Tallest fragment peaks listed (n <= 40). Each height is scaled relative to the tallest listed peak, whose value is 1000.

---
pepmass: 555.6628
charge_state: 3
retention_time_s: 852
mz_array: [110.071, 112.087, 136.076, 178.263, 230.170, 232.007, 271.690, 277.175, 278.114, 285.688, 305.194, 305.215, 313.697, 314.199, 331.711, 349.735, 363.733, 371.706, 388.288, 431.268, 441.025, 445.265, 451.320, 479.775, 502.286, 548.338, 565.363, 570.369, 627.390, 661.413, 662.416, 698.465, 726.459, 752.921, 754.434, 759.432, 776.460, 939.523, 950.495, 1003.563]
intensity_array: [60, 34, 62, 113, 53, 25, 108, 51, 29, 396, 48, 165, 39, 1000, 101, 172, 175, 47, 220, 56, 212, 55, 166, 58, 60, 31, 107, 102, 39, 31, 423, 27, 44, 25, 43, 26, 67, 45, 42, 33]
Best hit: [TMTpro]-KHGVYNPNK[TMTpro]
Match confidence: 0.80
Alternative assignments: K[TMTpro]HGVYNPNK[TMTpro] 0.15
Same sequence; the site is what is uncertain.
From protein: Malate dehydrogenase, mitochondrial (Mdh2, P08249)
Residues: 157-165
Taxon: Mus musculus
Identified fragments for the first candidate: 451.320 [y(1)]; 565.363 [y(2)]; 662.416 [y(3)]; 331.711 [y(3)^2]; 776.460 [y(4)]; 939.523 [y(5)]; 570.369 [b(2)]; 285.688 [b(2)^2]; 627.390 [b(3)]; 314.199 [b(3)^2]; 726.459 [b(4)]; 363.733 [b(4)^2]; 445.265 [b(5)^2]; 1003.563 [b(6)]; 502.286 [b(6)^2]; 548.338 [y(2)-17]; 759.432 [y(4)-17]; 277.175 [b(2)-17^2]; 305.194 [b(3)-18^2]; 698.465 [a(4)]; 278.114 [internal-YN]; 110.071 [imm H]; 136.076 [imm Y]; 305.215 [intact tag]

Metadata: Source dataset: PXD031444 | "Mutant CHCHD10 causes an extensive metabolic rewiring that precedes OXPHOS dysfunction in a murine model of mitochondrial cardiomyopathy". The biological material was derived from Mus musculus. Proteolytic enzyme: trypsin. The fragmentation method was HCD, and the measurements were made on Orbitrap Fusion Lumos.